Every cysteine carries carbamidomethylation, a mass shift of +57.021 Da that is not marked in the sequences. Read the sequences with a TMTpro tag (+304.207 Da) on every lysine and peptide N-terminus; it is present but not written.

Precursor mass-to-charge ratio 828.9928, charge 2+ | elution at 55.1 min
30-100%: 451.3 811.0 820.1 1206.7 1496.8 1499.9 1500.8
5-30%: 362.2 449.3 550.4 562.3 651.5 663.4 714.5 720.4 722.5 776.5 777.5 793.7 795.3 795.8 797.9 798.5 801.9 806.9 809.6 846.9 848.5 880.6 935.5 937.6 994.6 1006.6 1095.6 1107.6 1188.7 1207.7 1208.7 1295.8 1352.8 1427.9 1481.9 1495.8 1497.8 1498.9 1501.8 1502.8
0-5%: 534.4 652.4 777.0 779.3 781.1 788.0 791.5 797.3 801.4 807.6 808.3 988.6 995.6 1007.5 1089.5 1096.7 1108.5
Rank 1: GSLTGGASATVK
Estimated probability: 99%
Other candidates: none found
Molecular formula: C59[13C]14H127N15[15N]4O23
Theoretical neutral mass: 1655.9703 Da
Intensity explained: 50%
Bonds covered: 11 of 11
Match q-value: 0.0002
Protein: DNA-binding protein HU 2 (KY5_5733, A0A291QGC7)
Measured neutral mass: 1655.971 Da
Order not fixed by the main ion series: none
Assignments:
362.2,b1
449.3,b2
451.3,y1
534.4,a3
550.4,y2
562.3,b3
651.5,y3
652.4,y3 13C
663.4,b4
720.4,b5
722.5,y4
777.5,b6
791.5,y5-H2O
809.6,y5
820.1,precursor-H2O++
848.5,b7
880.6,y6
935.5,b8
937.6,y7
988.6,b9-H2O
994.6,y8
995.6,y8 13C
1006.6,b9
1007.5,b9 13C
1089.5,b10-H2O
1095.6,y9
1096.7,y9 13C
1107.6,b10
1108.5,b10 13C
1188.7,b11-H2O
1206.7,b11
1207.7,b11 13C
1208.7,y10
1295.8,y11

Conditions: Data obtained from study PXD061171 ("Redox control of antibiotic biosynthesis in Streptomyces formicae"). Source organism: Streptomyces formicae. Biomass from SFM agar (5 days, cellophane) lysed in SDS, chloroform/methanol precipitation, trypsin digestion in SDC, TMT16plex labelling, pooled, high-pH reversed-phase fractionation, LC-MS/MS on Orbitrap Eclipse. Sample conditions: material: whole-cell biomass; medium: SFM agar; time: 5 days growth. Proteolytic enzyme: trypsin. How were the spectra acquired? On Orbitrap Eclipse, using CID. Low-resolution MS/MS; allow 0.5 m/z on fragment masses.